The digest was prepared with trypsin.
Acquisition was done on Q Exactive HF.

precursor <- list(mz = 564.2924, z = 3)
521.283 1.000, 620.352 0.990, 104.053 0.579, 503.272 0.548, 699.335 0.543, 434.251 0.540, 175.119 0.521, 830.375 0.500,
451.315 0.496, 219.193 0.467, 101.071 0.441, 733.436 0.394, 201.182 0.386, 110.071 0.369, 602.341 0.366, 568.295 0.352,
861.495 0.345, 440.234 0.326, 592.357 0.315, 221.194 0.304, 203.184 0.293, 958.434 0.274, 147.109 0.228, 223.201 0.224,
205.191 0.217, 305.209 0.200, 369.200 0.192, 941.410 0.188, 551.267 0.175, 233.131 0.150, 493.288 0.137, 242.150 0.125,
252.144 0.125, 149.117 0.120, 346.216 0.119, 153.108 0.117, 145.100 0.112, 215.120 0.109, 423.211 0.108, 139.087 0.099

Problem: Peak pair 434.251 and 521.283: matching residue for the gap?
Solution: The step is 87.032; serine (S) has residue mass 87.032 and matches it.

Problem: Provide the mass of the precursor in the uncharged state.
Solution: Computed: 1689.855 Da. Method: (m/z − 1.00728) × 3.

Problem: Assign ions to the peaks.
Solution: y1 +R = 175.119, y3 +GH = 369.200, y4 +A = 440.234, y5 +Q = 568.295, y6 +M = 699.335, y7 +M = 830.375, y8 +Q = 958.434, b1 +[iTRAQ8plex]-E = 434.251, b2 +S = 521.283, b3 +V = 620.352, b4 +L = 733.436, b5 +Q = 861.495, y4-NH3 = 423.211, y5-NH3 = 551.267, y8-NH3 = 941.410, b2-H2O = 503.272, b3-H2O = 602.341, a2 = 493.288, a3 = 592.357, internal-LQ = 242.150, immonium Q = 101.071, immonium M = 104.053, immonium H = 110.071, cleaved tag = 305.209

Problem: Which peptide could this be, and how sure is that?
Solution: {"[iTRAQ8plex]-ESVLQMMQAGHR": 0.99}

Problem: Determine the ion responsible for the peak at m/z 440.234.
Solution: m/z 440.234 corresponds to y4, i.e. the last 4 residues (AGHR), charge 1+.

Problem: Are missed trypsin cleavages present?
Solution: Count: 0.

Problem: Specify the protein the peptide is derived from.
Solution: Lon protease homolog, mitochondrial (LONP1, A0A8C2PBZ7), residues 358 to 369.

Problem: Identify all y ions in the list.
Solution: y1, y3, y4, y5, y6, y7 and y8.